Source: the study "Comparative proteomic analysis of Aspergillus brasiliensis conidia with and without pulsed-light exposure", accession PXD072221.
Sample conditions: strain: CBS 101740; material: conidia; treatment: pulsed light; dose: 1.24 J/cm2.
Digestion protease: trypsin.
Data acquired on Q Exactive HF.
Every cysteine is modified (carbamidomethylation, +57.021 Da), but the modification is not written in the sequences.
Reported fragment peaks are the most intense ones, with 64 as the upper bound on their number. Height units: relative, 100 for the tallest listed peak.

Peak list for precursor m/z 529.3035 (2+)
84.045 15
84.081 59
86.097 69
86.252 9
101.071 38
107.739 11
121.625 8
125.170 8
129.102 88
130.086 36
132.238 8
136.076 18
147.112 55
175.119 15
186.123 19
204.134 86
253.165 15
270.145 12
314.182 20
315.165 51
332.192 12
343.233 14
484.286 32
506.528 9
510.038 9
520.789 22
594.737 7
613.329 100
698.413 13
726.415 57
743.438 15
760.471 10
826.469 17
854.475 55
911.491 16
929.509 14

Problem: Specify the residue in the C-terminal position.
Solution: Lysine (K).

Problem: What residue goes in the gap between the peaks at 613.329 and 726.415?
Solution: The peaks are 113.086 apart, matching leucine or isoleucine (L/I) with residue mass 113.084.

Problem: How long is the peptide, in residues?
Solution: A total of 9 residues.

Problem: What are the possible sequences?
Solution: LRVDEIQGK - 99%

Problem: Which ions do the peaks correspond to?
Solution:
ion	m/z
y1	147.112
y2	204.134
y3	332.192
b4	484.286
b5	613.329
b6	726.415
b7	854.475
b8	911.491
y1-H2O	129.102
y1-NH3	130.086
y2-H2O	186.123
y3-H2O	314.182
y3-NH3	315.165
b2-NH3	253.165
precursor-NH3 2+	520.789
imm E-H2O	84.045
imm K-NH3	84.081
imm L/I	86.097
imm Q	101.071

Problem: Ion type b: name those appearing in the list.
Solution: b4, b5, b6, b7 and b8.

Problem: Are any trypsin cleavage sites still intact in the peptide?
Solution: 1; cleavage was missed after R2.

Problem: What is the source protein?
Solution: Small ribosomal subunit protein eS1 (RPS1, A0A1L9UAU6), residues 86 to 94.

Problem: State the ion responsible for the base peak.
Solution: m/z 613.329: b5, the first 5 residues (LRVDE), charge 1+.